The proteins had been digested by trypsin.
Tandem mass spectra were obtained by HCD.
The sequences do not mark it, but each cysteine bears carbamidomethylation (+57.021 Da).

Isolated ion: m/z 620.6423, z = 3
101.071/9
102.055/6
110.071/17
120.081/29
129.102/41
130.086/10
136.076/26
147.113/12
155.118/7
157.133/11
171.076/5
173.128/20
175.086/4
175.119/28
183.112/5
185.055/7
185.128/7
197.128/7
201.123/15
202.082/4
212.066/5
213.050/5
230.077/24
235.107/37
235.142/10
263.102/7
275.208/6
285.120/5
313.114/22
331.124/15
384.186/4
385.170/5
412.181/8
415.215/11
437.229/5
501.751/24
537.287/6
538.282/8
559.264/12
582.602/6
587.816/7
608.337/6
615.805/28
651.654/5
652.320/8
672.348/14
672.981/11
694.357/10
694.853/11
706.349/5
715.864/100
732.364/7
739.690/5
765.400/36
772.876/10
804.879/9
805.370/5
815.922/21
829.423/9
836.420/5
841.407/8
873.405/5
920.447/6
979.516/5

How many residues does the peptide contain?
Residue count: 16.

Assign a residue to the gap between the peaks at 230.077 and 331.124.
The interval measures 101.047 and matches threonine (T), residue mass 101.048.

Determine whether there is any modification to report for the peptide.
None.

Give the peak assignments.
y_1 +R 175.119; y_7(2+) 437.229; y_8(2+) +E 501.751; y_9(2+) +D 559.264; y_10(2+) +I 615.805; y_11(2+) +I 672.348; y_12(2+) +S 715.864; y_13(2+) +V 765.400; y_14(2+) +T 815.922; b_2 +DN 230.077; b_3 +T 331.124; b_2-18 212.066; b_2-17 213.050; b_3-18 313.114; b_4-18 412.181; a_2 202.082; TV-28 internal 173.128; TV-18 internal 183.112; TV internal 201.123; Imm-Q 101.071; Imm-E 102.055

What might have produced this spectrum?
DNTVSIIDEEQLRGDR, probability 0.99

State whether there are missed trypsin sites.
The count is 1, after R13.

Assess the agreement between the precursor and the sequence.
Using the theoretical m/z of 620.6413, one obtains an error of +1.6 ppm.

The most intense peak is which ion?
The peak at m/z 715.864 belongs to y_12(2+), i.e. the last 12 residues (SIIDEEQLRGDR), charge 2+.

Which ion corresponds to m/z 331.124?
Peak at m/z 331.124, assigned b_3: the first 3 residues (DNT), charge 1+.